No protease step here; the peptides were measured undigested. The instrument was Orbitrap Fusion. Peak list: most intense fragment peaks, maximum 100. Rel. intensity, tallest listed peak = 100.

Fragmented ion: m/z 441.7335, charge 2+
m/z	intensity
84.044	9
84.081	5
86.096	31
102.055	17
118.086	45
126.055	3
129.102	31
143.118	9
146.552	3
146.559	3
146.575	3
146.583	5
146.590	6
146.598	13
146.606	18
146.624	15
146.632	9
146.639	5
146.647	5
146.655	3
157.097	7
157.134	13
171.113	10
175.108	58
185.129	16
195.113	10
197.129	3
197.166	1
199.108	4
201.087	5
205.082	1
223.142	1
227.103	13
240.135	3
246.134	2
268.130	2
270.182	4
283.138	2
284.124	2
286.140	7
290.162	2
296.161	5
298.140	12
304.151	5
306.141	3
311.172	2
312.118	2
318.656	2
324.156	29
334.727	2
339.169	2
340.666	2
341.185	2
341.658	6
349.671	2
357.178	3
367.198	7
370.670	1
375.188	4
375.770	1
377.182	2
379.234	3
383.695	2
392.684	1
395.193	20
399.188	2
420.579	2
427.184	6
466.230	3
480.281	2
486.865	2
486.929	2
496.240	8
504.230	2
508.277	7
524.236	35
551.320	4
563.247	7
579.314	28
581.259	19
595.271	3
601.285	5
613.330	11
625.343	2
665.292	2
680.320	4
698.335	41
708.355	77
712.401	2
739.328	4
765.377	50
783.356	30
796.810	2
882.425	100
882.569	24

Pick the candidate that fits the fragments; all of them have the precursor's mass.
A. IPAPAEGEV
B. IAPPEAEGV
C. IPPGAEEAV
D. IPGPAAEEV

The peptide is IAPPEAEGV (B). How many b and y ions does each candidate match? 7 for A, 13 for B, 2 for C and 2 for D.

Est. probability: 0.99
Annotated peaks: 118.086 y1 | 175.108 y2 | 304.151 y3 | 375.188 y4 | 504.230 y5 | 601.285 y6 | 698.335 y7 | 185.129 b2 | 379.234 b4 | 508.277 b5 | 579.314 b6 | 708.355 b7 | 765.377 b8 | 157.097 y2-H2O | 286.140 y3-H2O | 357.178 y4-H2O | 680.320 y7-H2O | 157.134 a2 | 480.281 a5 | 551.320 a6 | 298.140 internal-PEA | 324.156 internal-PPE | 395.193 internal-APPE | 427.184 internal-PEAE | 524.236 internal-PPEAE | 581.259 internal-PPEAEG | 84.044 imm. E-H2O | 86.096 imm. L/I | 102.055 imm. E